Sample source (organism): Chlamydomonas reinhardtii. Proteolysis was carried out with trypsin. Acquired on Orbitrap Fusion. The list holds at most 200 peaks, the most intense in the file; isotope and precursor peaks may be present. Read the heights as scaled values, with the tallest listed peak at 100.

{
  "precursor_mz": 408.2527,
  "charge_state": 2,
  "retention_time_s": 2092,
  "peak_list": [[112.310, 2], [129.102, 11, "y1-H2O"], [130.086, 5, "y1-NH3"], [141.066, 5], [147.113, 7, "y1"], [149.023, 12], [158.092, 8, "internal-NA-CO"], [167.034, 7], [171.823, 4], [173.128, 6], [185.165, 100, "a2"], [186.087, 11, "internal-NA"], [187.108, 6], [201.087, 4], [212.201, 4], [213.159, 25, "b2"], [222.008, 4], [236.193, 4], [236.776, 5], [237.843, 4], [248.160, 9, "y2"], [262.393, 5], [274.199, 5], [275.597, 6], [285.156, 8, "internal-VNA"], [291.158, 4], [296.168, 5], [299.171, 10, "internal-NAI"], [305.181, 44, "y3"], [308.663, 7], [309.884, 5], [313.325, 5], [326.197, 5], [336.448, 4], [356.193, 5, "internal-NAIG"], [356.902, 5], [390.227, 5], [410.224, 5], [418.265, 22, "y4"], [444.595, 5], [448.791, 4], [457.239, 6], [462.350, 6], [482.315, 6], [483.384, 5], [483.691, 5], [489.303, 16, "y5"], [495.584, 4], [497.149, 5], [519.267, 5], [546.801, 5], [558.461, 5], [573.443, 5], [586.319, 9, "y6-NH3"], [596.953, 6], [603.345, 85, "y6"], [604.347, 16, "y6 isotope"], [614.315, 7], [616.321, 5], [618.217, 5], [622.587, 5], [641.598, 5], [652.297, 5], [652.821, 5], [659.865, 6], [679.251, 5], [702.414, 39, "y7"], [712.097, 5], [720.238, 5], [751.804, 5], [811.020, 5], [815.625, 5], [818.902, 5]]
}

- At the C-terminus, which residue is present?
  K, lysine.

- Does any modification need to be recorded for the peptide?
  No modifications to list.

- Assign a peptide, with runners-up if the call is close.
  LVNAIGTK
Reliability: secure
Competing matches: n/a

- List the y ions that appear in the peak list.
  y1, y2, y3, y4, y5, y6 and y7.

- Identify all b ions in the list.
  b2.